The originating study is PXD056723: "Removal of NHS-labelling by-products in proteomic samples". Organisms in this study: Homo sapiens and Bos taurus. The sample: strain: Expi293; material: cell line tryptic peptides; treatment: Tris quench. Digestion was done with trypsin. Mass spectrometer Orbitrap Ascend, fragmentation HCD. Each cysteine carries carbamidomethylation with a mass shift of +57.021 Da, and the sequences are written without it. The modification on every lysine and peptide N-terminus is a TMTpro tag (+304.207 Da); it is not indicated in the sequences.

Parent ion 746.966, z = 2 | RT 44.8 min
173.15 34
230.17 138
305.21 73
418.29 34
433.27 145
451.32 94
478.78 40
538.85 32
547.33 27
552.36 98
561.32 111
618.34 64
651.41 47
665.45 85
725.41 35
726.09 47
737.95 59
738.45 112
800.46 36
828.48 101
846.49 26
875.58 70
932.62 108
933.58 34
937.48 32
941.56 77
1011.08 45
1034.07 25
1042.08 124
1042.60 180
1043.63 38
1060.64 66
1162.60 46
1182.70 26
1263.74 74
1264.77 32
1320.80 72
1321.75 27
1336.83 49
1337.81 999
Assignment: QQGPILTK
Probability correct: 99%
Modified residues: only the fixed ones
Formula: C55[13C]14H119N13[15N]4O18
Explained intensity: 42%
Cleavages seen: 6 of 7
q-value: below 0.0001
Taxon: Homo sapiens
Residues the ladder does not order: P4-I5
Assignments:
451.32 → y1
552.36 → y2
665.45 → y3
875.58 → y5
932.62 → y6
1060.64 → y7
433.27 → b1
561.32 → b2
618.34 → b3
828.48 → b5
941.56 → b6
1042.60 → b7
1043.63 → y7-NH3
737.95 → prec-H2O++
738.45 → prec-NH3++
305.21 → cleaved tag